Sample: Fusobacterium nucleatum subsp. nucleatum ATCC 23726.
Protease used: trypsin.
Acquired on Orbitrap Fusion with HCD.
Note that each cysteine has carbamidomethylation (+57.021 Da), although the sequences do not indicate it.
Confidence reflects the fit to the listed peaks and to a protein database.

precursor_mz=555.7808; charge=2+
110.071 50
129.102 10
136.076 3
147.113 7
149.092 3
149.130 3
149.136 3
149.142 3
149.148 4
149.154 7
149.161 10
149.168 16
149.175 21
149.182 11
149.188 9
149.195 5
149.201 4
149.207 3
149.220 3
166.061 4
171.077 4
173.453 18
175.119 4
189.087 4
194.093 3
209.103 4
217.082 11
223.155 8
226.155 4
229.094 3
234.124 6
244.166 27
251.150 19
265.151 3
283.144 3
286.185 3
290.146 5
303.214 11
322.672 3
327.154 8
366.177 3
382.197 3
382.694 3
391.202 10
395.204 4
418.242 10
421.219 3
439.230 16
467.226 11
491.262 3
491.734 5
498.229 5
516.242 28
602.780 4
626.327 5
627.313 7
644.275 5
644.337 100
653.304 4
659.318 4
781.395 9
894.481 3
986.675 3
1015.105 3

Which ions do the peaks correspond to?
[(110.07, "imm. H"), (129.10, "y1-H2O"), (147.11, "y1"), (189.09, "a2"), (217.08, "b2"), (223.16, "int(LH-CO)"), (251.15, "int(LH)"), (286.19, "y2-NH3"), (303.21, "y2"), (322.67, "y5++"), (366.18, "int(DLH)"), (382.20, "y6-H2O++"), (391.20, "y6++"), (418.24, "y3"), (439.23, "y7-NH3++"), (467.23, "b4"), (498.23, "int(PEDR)"), (626.33, "y5-H2O"), (627.31, "y5-NH3"), (644.34, "y5"), (781.40, "y6"), (894.48, "y7")]

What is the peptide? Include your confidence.
- TDLHPEDRK | high, 99%

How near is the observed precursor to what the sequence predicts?
That is an error of +0.5 ppm, since the calculated m/z is 555.7805.

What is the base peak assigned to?
The m/z 644.337 peak is y5, meaning the last 5 residues (PEDRK), charge 1+.

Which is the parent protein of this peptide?
4-hydroxy-3-methylbut-2-enyl diphosphate reductase (ispH, Q8RI52), residues 618 to 626.